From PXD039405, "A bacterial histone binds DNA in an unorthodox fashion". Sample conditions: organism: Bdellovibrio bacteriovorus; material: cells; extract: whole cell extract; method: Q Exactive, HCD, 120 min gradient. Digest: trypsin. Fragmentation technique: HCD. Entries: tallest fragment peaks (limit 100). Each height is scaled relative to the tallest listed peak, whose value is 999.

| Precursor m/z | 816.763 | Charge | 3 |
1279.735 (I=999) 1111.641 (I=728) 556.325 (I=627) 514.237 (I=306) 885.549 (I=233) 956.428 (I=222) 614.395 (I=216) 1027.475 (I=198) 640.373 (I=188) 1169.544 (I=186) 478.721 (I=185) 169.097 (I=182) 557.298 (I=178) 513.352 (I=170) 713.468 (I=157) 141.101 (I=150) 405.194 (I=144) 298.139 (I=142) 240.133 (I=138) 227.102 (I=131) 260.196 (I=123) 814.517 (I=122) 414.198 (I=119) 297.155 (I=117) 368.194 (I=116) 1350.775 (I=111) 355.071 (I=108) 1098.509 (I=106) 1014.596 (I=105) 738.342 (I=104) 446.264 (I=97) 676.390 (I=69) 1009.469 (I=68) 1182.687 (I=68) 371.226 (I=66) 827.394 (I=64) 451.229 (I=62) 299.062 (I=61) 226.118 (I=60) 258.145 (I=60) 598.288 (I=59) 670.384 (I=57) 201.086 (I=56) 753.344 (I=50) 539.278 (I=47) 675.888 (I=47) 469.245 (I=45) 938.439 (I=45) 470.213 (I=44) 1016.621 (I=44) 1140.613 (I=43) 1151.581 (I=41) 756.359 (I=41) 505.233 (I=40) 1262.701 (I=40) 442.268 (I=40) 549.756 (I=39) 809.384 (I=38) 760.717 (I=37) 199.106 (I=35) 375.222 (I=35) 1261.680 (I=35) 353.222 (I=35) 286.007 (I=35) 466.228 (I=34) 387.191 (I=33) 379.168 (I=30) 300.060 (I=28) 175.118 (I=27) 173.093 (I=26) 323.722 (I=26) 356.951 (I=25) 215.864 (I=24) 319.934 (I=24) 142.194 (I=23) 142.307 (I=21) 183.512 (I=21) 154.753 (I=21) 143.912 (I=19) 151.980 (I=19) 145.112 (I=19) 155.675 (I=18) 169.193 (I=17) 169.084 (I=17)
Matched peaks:
m/z 1279.735: y12
m/z 1111.641: y10
m/z 556.325: y10^2+
m/z 885.549: y8
m/z 956.428: b11
m/z 614.395: y5
m/z 1027.475: b12
m/z 640.373: y12^2+
m/z 1169.544: b14
m/z 169.097: b2
m/z 513.352: y4
m/z 713.468: y6
m/z 141.101: a2
m/z 298.139: int. APE
m/z 240.133: int. AAP
m/z 227.102: int. PE
m/z 814.517: y7
m/z 297.155: b4
m/z 368.194: b5
m/z 1350.775: y13
m/z 1098.509: b13
m/z 1014.596: y9
m/z 738.342: b9-18
m/z 676.390: y13^2+ iso1
m/z 1009.469: b12-18
m/z 1182.687: y11
m/z 827.394: b10
m/z 451.229: b6-18
m/z 226.118: b3
m/z 598.288: b7
m/z 201.086: int. AE
m/z 675.888: y13^2+
m/z 469.245: b6
m/z 938.439: b11-18
m/z 1140.613: y24^2+
m/z 1151.581: b25^2+
m/z 756.359: b9
m/z 1262.701: y12-17
m/z 809.384: b10-18
m/z 199.106: int. TP
m/z 466.228: int. PAPEA
m/z 173.093: int. AT
Leading candidate: PAGAATEGTAEAAAPAPEATVTPIRK
Confidence: secure, 99%
Modifications: none
Calculated mass: 2447.2656 Da
Share of listed intensity explained: 73%
From protein: Transcriptional regulator (Bd3830, Q6MGU1)
Residues: 104-129
Neutral mass: 2447.267 Da
Residues the ladder does not order: P1-A2, G8-T9, P23-R25